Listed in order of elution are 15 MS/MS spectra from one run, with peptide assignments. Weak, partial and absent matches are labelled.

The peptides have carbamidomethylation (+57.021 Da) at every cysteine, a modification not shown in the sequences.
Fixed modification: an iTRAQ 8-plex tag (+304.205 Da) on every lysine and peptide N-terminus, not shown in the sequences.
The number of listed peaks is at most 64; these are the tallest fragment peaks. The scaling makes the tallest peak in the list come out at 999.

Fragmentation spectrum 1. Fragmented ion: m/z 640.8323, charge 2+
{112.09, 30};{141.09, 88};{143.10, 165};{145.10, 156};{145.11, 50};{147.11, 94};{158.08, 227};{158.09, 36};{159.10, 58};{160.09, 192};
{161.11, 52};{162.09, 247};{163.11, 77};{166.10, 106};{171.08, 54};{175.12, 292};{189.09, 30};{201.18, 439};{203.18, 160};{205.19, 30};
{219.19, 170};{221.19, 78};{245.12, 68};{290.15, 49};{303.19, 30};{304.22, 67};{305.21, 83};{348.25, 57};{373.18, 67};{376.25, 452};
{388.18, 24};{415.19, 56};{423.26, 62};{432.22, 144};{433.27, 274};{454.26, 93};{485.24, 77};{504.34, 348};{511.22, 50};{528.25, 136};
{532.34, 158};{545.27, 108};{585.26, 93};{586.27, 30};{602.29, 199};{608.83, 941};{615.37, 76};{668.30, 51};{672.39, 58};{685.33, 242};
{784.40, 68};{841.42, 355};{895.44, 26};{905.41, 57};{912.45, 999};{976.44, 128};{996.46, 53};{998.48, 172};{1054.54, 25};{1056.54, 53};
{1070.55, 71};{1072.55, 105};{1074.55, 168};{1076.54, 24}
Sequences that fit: {"AGVM(+15.99)GP(+15.99)P(+15.99)GSR": "75%", "none of these": "25%"}
Ions assigned: 175.12 = y1, 432.22 = y4, 545.27 = y5, 602.29 = y6, 905.41 = y9, 376.25 = b1, 433.27 = b2, 532.34 = b3, 158.09 = y1-NH3, 245.12 = y2-NH3, 415.19 = y4-NH3, 528.25 = y5-NH3, 585.26 = y6-NH3, 685.33 = y7-CH4SO, 784.40 = y8-CH4SO, 841.42 = y9-CH4SO, 615.37 = b4-CH4SO, 672.39 = b5-CH4SO, 348.25 = a1, 504.34 = a3, 608.83 = precursor-CH4SO 2+, 112.09 = imm(R-NH3), 305.21 = tag ion

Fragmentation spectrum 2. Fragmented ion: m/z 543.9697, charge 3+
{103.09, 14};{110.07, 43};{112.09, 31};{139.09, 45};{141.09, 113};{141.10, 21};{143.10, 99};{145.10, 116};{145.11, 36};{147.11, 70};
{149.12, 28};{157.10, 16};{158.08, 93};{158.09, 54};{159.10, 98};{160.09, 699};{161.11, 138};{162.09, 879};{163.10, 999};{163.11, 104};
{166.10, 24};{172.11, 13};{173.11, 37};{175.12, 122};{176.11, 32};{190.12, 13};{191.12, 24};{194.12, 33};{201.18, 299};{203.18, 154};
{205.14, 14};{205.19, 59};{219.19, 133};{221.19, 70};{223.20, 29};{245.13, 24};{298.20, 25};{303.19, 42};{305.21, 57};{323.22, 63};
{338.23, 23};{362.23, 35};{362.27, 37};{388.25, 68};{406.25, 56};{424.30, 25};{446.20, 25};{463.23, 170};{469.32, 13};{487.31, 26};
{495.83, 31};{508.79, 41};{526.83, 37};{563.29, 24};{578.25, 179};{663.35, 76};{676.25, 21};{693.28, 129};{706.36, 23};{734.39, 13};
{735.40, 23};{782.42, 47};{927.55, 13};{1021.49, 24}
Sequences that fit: {"TVKN(+0.98)DNSSR": "90%"}
Formula: C53[13C]14H116N20[15N]2O24; Matched intensity: 16%; Bond coverage: 6 of 8; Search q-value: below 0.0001
Ions assigned: 175.12 = y1, 463.23 = y4, 578.25 = y5, 693.28 = y6, 563.29 = y7 2+, 406.25 = b1, 469.32 = b3 2+, 526.83 = b4 2+, 158.09 = y1-NH3, 245.13 = y2-NH3, 446.20 = y4-NH3, 676.25 = y6-NH3, 487.31 = b2-H2O, 112.09 = imm(R-NH3), 305.21 = tag ion

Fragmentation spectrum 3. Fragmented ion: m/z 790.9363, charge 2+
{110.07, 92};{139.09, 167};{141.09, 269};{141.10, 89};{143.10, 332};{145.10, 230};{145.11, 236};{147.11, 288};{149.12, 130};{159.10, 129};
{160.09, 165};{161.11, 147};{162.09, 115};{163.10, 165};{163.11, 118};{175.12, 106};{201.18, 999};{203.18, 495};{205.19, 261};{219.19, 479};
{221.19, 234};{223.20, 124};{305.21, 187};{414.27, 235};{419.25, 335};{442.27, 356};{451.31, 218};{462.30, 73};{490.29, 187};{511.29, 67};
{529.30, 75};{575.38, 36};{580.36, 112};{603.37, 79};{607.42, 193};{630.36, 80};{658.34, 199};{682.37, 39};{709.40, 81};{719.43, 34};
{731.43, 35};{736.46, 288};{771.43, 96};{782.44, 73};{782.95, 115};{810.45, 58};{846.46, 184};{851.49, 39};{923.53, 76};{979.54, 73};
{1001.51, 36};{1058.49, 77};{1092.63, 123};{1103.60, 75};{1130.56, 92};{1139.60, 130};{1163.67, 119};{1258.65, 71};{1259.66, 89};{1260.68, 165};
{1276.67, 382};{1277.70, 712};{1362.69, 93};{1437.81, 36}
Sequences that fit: {"HSQ(+0.98)LTEEK": "99%"}
Formula: C54[13C]14H113N17[15N]2O23; Matched intensity: 21%; Bond coverage: 7 of 7; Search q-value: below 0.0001; Source protein: Myosin-11 (MYH11, P35749)
Ions assigned: 451.31 = y1, 580.36 = y2, 709.40 = y3, 810.45 = y4, 923.53 = y5, 1139.60 = y7, 442.27 = b1, 529.30 = b2, 658.34 = b3, 771.43 = b4, 1001.51 = b6, 1130.56 = b7, 511.29 = b2-H2O, 414.27 = a1, 630.36 = a3, 782.44 = precursor-NH3 2+, 110.07 = imm(H), 305.21 = tag ion, 782.95 = precursor-NH3 2+ 13C

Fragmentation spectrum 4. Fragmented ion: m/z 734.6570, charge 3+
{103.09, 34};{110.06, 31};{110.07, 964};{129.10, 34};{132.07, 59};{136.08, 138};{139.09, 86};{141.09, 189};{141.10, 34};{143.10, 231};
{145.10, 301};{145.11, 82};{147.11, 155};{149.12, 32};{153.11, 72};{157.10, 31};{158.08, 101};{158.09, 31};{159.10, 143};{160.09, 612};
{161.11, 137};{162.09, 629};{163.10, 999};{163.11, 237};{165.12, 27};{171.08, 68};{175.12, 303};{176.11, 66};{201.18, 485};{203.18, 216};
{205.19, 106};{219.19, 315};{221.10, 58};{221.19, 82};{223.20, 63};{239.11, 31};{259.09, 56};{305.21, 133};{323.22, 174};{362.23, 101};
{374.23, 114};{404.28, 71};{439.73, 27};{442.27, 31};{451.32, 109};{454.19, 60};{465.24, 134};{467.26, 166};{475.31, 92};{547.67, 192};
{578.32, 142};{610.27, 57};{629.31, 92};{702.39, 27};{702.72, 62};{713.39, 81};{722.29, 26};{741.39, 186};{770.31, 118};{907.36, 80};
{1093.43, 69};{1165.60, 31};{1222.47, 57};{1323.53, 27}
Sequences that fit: {"CLYHTEGEHCQFCR isolated at M+1": "99%"}
Formula: C85[13C]7H137N28[15N]O28S3; Matched intensity: 26%; Bond coverage: 10 of 13; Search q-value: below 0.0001; Source protein: Laminin subunit beta-1 (LAMB1, P07942)
Ions assigned: 175.12 = y1, 610.27 = y4, 770.31 = y5, 907.36 = y6, 454.19 = y6 2+, 1093.43 = y8, 1222.47 = y9, 1323.53 = y10, 465.24 = b1, 578.32 = b2, 741.39 = b3, 439.73 = b4 2+, 158.09 = y1-NH3, 713.39 = a3, 110.07 = imm(H), 136.08 = imm(Y)

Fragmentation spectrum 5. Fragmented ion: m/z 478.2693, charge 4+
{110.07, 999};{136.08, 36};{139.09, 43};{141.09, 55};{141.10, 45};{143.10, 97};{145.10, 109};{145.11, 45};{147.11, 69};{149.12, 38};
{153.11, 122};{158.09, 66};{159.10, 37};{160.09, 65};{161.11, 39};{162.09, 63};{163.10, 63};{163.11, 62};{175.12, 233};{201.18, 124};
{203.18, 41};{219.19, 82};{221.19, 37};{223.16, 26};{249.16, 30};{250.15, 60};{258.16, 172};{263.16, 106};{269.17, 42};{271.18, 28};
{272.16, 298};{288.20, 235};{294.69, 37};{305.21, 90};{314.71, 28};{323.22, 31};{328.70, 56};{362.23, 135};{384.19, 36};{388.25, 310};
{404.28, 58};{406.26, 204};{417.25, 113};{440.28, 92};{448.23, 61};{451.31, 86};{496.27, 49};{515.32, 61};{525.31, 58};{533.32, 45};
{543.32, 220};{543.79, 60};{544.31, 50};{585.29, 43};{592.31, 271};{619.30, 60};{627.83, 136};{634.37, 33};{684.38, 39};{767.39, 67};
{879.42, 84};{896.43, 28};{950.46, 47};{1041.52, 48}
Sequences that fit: {"M(+15.99)EALMARGALTGPLR isolated at M+3": "20%", "MEALM(+15.99)ARGALTGPLR isolated at M+3": "10%", "none of these": "70%"}
Ions assigned for the first candidate: 175.12 = y1, 288.20 = y2, 543.32 = y5, 272.16 = y5 2+, 328.70 = y6 2+, 896.43 = b5, 158.09 = y1-NH3, 271.18 = y2-NH3, 525.31 = y5-H2O, 263.16 = y5-H2O 2+, 305.21 = tag ion

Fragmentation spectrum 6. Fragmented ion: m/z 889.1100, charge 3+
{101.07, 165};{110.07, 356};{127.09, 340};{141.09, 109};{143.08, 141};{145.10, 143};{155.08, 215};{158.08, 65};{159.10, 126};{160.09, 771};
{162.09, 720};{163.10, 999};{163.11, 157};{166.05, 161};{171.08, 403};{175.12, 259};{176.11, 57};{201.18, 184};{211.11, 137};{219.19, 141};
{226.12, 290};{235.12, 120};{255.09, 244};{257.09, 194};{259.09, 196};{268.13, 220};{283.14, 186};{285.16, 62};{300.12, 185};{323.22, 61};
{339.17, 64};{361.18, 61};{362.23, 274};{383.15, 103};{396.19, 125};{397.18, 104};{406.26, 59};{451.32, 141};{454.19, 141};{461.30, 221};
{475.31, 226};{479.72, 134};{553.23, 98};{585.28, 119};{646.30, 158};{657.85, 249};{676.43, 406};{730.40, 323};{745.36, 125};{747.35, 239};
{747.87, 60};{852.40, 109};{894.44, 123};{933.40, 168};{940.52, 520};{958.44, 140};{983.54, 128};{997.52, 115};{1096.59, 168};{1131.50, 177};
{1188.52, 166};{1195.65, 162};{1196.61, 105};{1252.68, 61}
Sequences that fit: {"TGPP(+15.99)GPP(+15.99)GVVGPQGPTGETGPMGER": "65%", "none of these": "35%"}
Ions assigned: 175.12 = y1, 361.18 = y3, 646.30 = y6, 747.35 = y7, 933.40 = y9, 1131.50 = y11, 1188.52 = y12, 406.26 = b1, 730.40 = b5, 997.52 = b8, 1096.59 = b9, 1195.65 = b10, 1252.68 = b11, 268.13 = int. GPP(+15.99), 283.14 = int. GPQ, 101.07 = imm(Q)

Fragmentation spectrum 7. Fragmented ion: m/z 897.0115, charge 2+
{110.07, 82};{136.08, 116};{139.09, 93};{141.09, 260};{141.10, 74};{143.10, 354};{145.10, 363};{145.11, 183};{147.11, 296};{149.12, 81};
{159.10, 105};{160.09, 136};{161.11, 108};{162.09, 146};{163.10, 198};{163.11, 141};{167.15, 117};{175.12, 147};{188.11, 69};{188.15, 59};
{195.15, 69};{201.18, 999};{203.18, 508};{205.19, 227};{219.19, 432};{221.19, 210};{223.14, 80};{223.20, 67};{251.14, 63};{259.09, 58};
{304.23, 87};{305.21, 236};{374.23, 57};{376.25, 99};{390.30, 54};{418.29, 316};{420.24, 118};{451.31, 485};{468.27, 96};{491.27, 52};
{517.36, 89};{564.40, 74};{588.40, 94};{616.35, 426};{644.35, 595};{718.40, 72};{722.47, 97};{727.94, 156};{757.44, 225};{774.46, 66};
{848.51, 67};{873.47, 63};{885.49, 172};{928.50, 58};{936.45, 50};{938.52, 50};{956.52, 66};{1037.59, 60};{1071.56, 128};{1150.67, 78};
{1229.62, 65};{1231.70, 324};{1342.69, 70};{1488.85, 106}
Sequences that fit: {"DLE(-18.01)LQADSAIK": "85%", "none of these": "15%"}
Formula: C65[13C]14H133N19[15N]2O25; Matched intensity: 26%; Bond coverage: 8 of 10; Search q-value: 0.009; Source protein: Myosin-11 (MYH11, P35749)
Ions assigned: 451.31 = y1, 564.40 = y2, 722.47 = y4, 420.24 = b1, 644.35 = b3, 757.44 = b4, 885.49 = b5, 956.52 = b6, 1071.56 = b7, 1229.62 = b9, 938.52 = b6-H2O, 616.35 = a3, 305.21 = tag ion

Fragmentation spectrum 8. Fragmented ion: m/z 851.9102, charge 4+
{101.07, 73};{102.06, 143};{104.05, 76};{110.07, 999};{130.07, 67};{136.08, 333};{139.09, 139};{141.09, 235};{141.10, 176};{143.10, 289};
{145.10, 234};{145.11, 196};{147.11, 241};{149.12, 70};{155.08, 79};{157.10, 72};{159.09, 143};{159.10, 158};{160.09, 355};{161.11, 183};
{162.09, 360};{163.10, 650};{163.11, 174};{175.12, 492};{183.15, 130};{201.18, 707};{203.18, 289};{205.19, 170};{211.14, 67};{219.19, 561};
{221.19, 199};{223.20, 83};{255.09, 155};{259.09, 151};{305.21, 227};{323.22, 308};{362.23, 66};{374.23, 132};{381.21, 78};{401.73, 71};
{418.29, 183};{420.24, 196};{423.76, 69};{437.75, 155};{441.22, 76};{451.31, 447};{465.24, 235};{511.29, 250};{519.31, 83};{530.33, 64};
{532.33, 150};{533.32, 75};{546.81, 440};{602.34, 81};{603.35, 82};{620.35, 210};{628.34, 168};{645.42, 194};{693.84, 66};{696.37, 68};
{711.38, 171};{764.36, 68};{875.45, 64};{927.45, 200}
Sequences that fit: {"RGENLFAITDEGMDVPLAM(+15.99)EEWHHER isolated at M+2": "65%", "RGENLFAITDEGMDVP(+15.99)LAMEEWHHER isolated at M+2": "20%", "none of these": "15%"}
Source protein: Peptidase inhibitor 16 (PI16, Q6UXB8)
Ions assigned for the first candidate: 175.12 = y1, 441.22 = y3, 764.36 = y5, 381.21 = b4 2+, 437.75 = b5 2+, 511.29 = b6 2+, 546.81 = b7 2+, 603.35 = b8 2+, 711.38 = b10 2+, 927.45 = b14 2+, 102.06 = imm(E), 104.05 = imm(M), 110.07 = imm(H), 159.09 = imm(W)

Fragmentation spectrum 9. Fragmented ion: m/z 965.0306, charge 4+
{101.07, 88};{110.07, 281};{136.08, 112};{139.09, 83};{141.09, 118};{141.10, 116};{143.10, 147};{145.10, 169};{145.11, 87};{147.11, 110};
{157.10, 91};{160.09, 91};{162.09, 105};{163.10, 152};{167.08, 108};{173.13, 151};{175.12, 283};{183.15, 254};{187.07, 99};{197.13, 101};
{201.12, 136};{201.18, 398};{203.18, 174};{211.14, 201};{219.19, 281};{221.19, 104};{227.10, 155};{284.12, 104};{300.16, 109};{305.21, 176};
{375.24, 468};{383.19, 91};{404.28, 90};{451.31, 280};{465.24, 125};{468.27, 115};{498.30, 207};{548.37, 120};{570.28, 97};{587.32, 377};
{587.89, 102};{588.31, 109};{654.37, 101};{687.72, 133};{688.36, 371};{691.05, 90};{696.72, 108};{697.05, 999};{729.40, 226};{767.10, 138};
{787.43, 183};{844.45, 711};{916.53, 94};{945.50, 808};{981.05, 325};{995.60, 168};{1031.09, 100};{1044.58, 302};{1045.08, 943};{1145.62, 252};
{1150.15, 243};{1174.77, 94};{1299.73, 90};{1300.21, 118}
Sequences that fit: {"KEEPPRPEFLEQPLLGELTVTGVTPDSLR isolated at M+1": "98%"}
Formula: C159[13C]14H283N43[15N]2O53; Matched intensity: 63%; Bond coverage: 15 of 28; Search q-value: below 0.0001; Source protein: Tenascin-X (TNXB, P22105)
Ions assigned: 175.12 = y1, 375.24 = y3, 587.32 = y5, 688.36 = y6, 787.43 = y7, 844.45 = y8, 945.50 = y9, 1145.62 = y11, 995.60 = b3, 498.30 = b3 2+, 916.53 = b10 2+, 981.05 = b11 2+, 654.37 = b11 3+, 1045.08 = b12 2+, 697.05 = b12 3+, 729.40 = b13 3+, 1150.15 = b14 2+, 767.10 = b14 3+, 1299.73 = b17 2+, 570.28 = y5-NH3, 157.10 = int. GV, 173.13 = int. TV-CO, 183.15 = int. PL-CO, 187.07 = int. GE, 201.12 = int. TV, 211.14 = int. PL, 227.10 = int. EP, 300.16 = int. LGE, 101.07 = imm(Q)

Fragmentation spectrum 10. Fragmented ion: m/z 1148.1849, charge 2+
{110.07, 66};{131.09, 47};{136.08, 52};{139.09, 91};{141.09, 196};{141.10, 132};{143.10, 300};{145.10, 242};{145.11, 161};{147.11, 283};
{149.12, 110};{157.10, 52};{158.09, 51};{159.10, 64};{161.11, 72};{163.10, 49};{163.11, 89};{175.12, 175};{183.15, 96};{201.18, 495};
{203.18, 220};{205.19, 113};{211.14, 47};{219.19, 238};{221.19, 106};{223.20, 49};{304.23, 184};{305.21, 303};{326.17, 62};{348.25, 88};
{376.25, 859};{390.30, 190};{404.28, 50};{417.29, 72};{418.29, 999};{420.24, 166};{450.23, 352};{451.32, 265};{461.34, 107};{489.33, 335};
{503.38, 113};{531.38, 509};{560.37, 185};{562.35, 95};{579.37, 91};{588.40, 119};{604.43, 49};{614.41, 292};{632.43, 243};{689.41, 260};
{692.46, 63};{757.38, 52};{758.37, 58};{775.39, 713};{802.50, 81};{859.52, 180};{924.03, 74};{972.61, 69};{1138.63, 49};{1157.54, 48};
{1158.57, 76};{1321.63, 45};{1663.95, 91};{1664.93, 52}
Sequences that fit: {"LLTPITTLTSEQ(+0.98)IQK": "80%", "LLTPITTLTSEQIQK isolated at M+1": "5%"}
Source protein: Collagen alpha-3(VI) chain (COL6A3, P12111)
Ions assigned for the first candidate: 451.32 = y1, 579.37 = y2, 692.46 = y3, 1138.63 = y7, 1663.95 = y12, 418.29 = b1, 531.38 = b2, 632.43 = b3, 562.35 = y2-NH3, 614.41 = b3-H2O, 390.30 = a1, 503.38 = a2, 604.43 = a3, 305.21 = tag ion

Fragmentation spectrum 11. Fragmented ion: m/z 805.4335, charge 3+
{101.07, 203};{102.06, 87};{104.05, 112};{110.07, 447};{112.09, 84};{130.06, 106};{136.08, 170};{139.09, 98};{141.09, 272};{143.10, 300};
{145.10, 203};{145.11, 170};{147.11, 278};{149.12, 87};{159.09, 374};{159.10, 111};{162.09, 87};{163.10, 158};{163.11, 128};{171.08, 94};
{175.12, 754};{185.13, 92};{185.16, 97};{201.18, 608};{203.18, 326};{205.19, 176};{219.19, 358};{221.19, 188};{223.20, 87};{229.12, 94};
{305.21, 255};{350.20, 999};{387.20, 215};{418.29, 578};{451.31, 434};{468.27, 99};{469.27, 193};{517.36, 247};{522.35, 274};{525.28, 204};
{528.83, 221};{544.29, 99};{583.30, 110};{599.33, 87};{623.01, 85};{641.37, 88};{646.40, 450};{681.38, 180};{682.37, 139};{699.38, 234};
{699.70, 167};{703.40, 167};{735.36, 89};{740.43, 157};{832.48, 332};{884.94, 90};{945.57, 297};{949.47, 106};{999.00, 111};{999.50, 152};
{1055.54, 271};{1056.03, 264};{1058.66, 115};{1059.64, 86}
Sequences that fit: {"LVEWIIVQ(+0.98)CGPDVGRPDR": "90%"}
Formula: C100[13C]7H172N29[15N]O31S; Matched intensity: 42%; Bond coverage: 9 of 17; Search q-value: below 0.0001; Source protein: Transgelin (TAGLN, Q01995)
Ions assigned: 175.12 = y1, 387.20 = y3, 699.38 = y6, 350.20 = y6 2+, 735.36 = y13 2+, 884.94 = y15 2+, 949.47 = y16 2+, 999.00 = y17 2+, 418.29 = b1, 517.36 = b2, 646.40 = b3, 832.48 = b4, 945.57 = b5, 1058.66 = b6, 525.28 = y4-H2O, 583.30 = y5-NH3, 681.38 = y6-H2O, 229.12 = int. VE, 102.06 = imm(E), 112.09 = imm(R-NH3), 159.09 = imm(W), 999.50 = y17 2+ 13C

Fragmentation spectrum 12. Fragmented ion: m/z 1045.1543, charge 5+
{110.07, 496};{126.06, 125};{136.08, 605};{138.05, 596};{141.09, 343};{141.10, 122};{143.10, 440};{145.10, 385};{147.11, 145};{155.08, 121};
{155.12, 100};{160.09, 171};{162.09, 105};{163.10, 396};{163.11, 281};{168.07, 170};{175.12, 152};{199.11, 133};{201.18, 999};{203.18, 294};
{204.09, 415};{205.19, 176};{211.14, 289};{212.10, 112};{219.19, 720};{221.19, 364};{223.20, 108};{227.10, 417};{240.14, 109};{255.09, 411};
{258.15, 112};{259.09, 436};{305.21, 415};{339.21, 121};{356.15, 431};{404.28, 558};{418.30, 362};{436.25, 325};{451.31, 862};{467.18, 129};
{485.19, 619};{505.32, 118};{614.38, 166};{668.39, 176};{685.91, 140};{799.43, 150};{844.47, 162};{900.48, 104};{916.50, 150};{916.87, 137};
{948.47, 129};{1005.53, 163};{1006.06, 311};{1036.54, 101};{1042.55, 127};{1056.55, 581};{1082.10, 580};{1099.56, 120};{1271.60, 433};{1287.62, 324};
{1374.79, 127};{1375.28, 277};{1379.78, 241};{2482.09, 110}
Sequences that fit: {"VTYMTAQGDPEEEVIGTVM(+15.99)VPGSQNN(+0.98)LLLKPLLPDTEYK isolated at M+2": "25%", "VTYMTAQGDPEEEVIGTVM(+15.99)VPGSQN(+0.98)NLLLKPLLPDTEYK isolated at M+2": "25%", "VTYMTAQGDPEEEVIGTVM(+15.99)VPGSQNNLLLKPLLPDTEYK isolated at M+3": "15%", "VTYMTAQGDPEEEVIGTVMVP(+15.99)GSQNNLLLKPLLPDTEYK isolated at M+3": "15%", "none of these": "20%"}
Ions assigned for the first candidate: 451.31 = y1, 614.38 = y2, 844.47 = y4, 1056.55 = y6, 1379.78 = y9, 1375.28 = y19 2+, 404.28 = b1, 505.32 = b2, 668.39 = b3, 799.43 = b4, 900.48 = b5, 1099.56 = b7, 1271.60 = b9, 240.14 = int. GTV-H2O, 258.15 = int. GTV, 485.19 = int. PEEE, 136.08 = imm(Y), 305.21 = tag ion

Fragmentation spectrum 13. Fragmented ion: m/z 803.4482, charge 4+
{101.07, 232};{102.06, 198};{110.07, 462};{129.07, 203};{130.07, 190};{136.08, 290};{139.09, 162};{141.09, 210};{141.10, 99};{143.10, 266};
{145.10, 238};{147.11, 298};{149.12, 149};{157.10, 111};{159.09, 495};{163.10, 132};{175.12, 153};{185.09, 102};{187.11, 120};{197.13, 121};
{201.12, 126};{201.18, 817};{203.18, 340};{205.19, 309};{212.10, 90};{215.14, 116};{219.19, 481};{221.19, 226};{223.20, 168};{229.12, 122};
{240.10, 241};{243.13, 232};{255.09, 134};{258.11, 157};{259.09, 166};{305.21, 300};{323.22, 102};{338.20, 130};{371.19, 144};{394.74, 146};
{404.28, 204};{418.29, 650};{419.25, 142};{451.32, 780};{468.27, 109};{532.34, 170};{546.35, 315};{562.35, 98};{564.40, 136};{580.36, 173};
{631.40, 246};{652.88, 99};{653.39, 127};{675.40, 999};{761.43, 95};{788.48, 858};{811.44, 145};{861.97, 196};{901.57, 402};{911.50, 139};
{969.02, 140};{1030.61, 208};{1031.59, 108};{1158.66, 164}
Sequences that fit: {"IQEIIEQLDVTTSEYEKEK isolated at M+3": "99%"}
Formula: C121[13C]21H235N32[15N]3O47; Matched intensity: 43%; Bond coverage: 14 of 18; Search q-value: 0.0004; Source protein: 60 kDa heat shock protein, mitochondrial (HSPD1, P10809)
Ions assigned: 451.32 = y1, 580.36 = y2, 652.88 = y5 2+, 811.44 = y8 2+, 861.97 = y9 2+, 911.50 = y10 2+, 969.02 = y11 2+, 418.29 = b1, 546.35 = b2, 675.40 = b3, 788.48 = b4, 901.57 = b5, 1030.61 = b6, 1158.66 = b7, 562.35 = y2-H2O, 371.19 = int. QEI, 101.07 = imm(Q), 102.06 = imm(E), 136.08 = imm(Y), 305.21 = tag ion, 653.39 = y5 2+ 13C

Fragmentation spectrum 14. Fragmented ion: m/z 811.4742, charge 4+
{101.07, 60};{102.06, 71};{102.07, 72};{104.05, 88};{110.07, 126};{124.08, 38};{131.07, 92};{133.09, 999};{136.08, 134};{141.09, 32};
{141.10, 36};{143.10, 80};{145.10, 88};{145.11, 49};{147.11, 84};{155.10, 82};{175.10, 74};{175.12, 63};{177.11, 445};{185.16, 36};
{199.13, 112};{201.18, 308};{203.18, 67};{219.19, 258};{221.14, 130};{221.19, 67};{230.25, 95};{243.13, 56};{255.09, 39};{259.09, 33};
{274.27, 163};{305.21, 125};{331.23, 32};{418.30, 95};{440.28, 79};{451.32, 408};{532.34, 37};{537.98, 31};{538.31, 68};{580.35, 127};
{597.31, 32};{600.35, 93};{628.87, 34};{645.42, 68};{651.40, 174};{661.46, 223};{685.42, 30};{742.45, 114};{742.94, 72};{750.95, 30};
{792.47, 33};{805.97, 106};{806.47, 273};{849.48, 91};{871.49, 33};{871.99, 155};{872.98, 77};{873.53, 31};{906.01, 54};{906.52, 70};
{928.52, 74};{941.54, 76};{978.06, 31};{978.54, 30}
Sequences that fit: {"KVTFN(+0.98)GLNQMIVIELGTNPLK": "70%", "none of these": "30%"}
Ions assigned: 451.32 = y1, 661.46 = y3, 331.23 = y3 2+, 628.87 = b6 2+, 685.42 = b7 2+, 742.45 = b8 2+, 806.47 = b9 2+, 871.99 = b10 2+, 928.52 = b11 2+, 978.06 = b12 2+, 101.07 = imm(Q), 102.06 = imm(E), 104.05 = imm(M), 305.21 = tag ion

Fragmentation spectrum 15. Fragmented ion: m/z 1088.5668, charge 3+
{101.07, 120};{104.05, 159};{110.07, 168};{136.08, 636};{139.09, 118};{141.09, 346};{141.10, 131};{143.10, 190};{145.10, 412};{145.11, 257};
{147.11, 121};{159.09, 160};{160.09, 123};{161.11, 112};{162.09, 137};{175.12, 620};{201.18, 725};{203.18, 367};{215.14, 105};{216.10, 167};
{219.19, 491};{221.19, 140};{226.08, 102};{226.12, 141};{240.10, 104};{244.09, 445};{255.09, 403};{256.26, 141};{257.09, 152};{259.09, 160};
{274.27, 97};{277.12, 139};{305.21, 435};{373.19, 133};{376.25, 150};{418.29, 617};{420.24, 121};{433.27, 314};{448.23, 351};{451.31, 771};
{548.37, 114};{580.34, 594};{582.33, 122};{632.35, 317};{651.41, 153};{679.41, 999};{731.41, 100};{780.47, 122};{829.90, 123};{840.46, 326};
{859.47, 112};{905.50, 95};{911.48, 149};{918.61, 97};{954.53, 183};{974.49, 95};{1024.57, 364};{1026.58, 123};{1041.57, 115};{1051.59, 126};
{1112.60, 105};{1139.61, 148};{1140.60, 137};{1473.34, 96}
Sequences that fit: {"QFVPQFISQLQN(+0.98)EFYLDQVALSWR isolated at M+2": "50%", "QFVPQFISQLQNEFYLDQVALSWR isolated at M+3": "15%", "QFVPQFISQ(+0.98)LQNEFYLDQVALSWR isolated at M+2": "10%", "QFVPQFISQLQ(+0.98)NEFYLDQVALSWR isolated at M+2": "10%"}
Source protein: Collagen alpha-2(VI) chain (COL6A2, P12110)
Ions assigned for the first candidate: 175.12 = y1, 448.23 = y3, 632.35 = y5, 859.47 = y7, 974.49 = y8, 433.27 = b1, 580.34 = b2, 679.41 = b3, 1051.59 = b6, 651.41 = a3, 373.19 = int. PQF, 101.07 = imm(Q), 136.08 = imm(Y), 159.09 = imm(W)

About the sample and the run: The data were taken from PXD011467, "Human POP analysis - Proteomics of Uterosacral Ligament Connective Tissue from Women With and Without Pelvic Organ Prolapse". The sample is from Homo sapiens. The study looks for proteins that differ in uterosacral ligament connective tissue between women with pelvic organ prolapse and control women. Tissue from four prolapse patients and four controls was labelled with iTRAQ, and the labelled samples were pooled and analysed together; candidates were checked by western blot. Sample conditions: material: uterosacral ligament connective tissue. The sample was digested using trypsin. Spectrometer: Q Exactive.